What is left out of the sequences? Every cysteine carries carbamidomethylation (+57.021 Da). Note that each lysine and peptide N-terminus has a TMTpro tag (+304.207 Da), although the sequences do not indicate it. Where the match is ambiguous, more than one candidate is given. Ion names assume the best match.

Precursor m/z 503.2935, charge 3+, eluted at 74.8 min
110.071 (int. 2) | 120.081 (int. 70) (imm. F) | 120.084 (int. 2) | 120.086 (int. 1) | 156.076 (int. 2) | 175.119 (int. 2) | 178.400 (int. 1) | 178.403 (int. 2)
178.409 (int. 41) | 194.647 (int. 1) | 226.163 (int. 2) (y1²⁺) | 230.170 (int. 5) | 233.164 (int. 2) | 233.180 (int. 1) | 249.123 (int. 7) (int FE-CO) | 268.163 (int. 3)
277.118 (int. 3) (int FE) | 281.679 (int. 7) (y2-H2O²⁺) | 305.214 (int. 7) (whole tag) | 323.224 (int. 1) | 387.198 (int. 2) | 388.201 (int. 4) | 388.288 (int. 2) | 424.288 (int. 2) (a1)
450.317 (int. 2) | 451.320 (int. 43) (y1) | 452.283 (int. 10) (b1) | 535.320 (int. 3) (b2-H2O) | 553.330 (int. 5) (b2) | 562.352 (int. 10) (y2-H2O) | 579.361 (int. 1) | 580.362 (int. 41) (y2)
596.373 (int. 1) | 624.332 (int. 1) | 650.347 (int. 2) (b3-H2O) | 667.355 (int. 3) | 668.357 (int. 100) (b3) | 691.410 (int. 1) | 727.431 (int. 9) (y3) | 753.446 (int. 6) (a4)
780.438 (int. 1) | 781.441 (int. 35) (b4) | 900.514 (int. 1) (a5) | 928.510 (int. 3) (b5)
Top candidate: FTDLFEK (99%)
Mods: only the fixed ones
Formula: C59[13C]14H112N10[15N]4O19
Calculated monoisotopic mass: 1506.8579 Da
Precursor mass error: +0.5 ppm
Explained intensity: 81%
Cleavages seen: 6 of 6
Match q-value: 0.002
Neutral mass: 1506.859 Da
Order taken from the database: none

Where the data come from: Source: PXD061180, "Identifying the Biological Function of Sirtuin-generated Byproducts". The sample analysed here came from Homo sapiens. Experimental condition: strain: HCT116; material: cell lysate; extract: soluble fraction after 48-58 °C heat gradient; multiplexed treatments: water control, O-acetyl-ADP-ribose, ADP-ribose, nicotinamide, NAD, AMP (1 mM each). Protease: trypsin. How were the spectra acquired? On Orbitrap Fusion Lumos, using HCD.